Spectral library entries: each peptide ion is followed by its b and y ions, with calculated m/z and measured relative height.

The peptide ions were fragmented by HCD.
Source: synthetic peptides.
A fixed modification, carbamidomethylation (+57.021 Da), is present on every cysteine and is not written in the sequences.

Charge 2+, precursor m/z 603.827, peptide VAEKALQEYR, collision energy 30
171.113 38 b(2)
175.119 33 y(1)
300.155 17 b(3)
338.182 37 y(2)
428.250 9 b(4)
454.253 44 y(7) 2+
467.225 12 y(3)
499.287 15 b(5)
518.775 42 y(8) 2+
554.293 71 y(9) 2+
595.283 46 y(4)
612.372 7 b(6)
708.367 59 y(5)
779.405 100 y(6)
869.473 6 b(8)
907.500 37 y(7)
1036.542 26 y(8)
1107.579 8 y(9)

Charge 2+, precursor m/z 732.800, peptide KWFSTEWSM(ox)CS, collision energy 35
106.050 6 y(1)
266.081 100 y(2)
315.182 15 b(2)
413.116 20 y(3)
462.250 14 b(3)
500.148 10 y(4)
549.282 5 b(4)
650.330 9 b(5)
686.227 3 y(5)
779.372 18 b(6)
965.452 13 b(7)
1052.484 8 b(8)
1199.519 2 b(9)

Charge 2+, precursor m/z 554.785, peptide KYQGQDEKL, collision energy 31
132.102 11 y(1)
260.197 43 y(2)
292.166 26 b(2)
389.239 40 y(3)
420.224 29 b(3)
489.238 14 b(8) 2+
605.304 9 b(5)
689.346 34 y(6)
720.331 100 b(6)
817.405 31 y(7)
849.374 94 b(7)
977.469 14 b(8)
980.468 63 y(8)

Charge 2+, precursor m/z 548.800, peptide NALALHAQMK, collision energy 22
147.113 16 y(1)
186.087 45 b(2)
278.153 13 y(2)
299.171 63 b(3)
364.200 3 y(6) 2+
370.208 41 b(4)
399.718 8 y(7) 2+
406.212 9 y(3)
456.260 74 y(8) 2+
475.747 2 b(9) 2+
477.249 26 y(4)
483.293 12 b(5)
491.779 24 y(9) 2+
614.308 52 y(5)
620.352 13 b(6)
691.389 6 b(7)
727.392 53 y(6)
798.429 100 y(7)
819.447 10 b(8)
911.513 40 y(8)
950.488 13 b(9)

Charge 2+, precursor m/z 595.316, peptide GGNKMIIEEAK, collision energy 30
115.050 3 b(2)
147.113 25 y(1)
218.150 31 y(2)
347.193 14 y(3)
357.188 57 b(4)
476.235 32 y(4)
488.229 23 b(5)
538.294 67 y(9) 2+
566.805 31 y(10) 2+
589.319 56 y(5)
601.313 18 b(6)
702.403 61 y(6)
714.397 8 b(7)
833.444 100 y(7)
972.482 6 b(9)
1043.519 4 b(10)

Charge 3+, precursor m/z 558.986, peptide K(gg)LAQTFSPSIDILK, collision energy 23
147.113 1 y(1)
278.166 1 b(4) 2+
328.690 6 b(5) 2+
356.229 3 b(2)
373.281 2 y(3)
393.242 70 y(7) 2+
402.224 12 b(6) 2+
427.266 2 b(3)
436.758 36 y(8) 2+
445.740 35 b(7) 2+
488.308 2 y(4)
510.292 2 y(9) 2+
555.325 9 b(4)
601.392 3 y(5)
651.838 1 b(11) 2+
656.373 39 b(5)
688.424 11 y(6)
708.380 1 b(12) 2+
785.477 100 y(7)
803.441 24 b(6)
872.509 67 y(8)
890.473 24 b(7)
1019.577 5 y(9)
1120.625 2 y(10)

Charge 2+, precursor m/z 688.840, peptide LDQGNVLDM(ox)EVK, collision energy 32
147.113 29 y(1)
229.118 31 b(2)
246.181 19 y(2)
357.177 13 b(3)
375.224 9 y(3)
414.198 5 b(4)
522.259 32 y(4)
528.241 6 b(5)
574.784 5 y(10) 2+
627.310 10 b(6)
637.286 58 y(5)
740.394 2 b(7)
750.370 100 y(6)
849.439 32 y(7)
963.482 23 y(8)
1020.503 64 y(9)
1148.562 7 y(10)
1230.567 2 b(11)
1263.589 11 y(11)

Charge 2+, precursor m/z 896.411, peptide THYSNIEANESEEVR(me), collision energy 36
189.135 19 y(1)
239.114 100 b(2)
288.203 15 y(2)
402.177 37 b(3)
417.246 4 y(3)
603.252 5 b(5)
633.320 6 y(5)
716.336 4 b(6)
876.406 5 y(7)
947.443 21 y(8)
1076.485 36 y(9)
1189.570 13 y(10)
1303.612 13 y(11)
1390.645 41 y(12)
1553.708 35 y(13)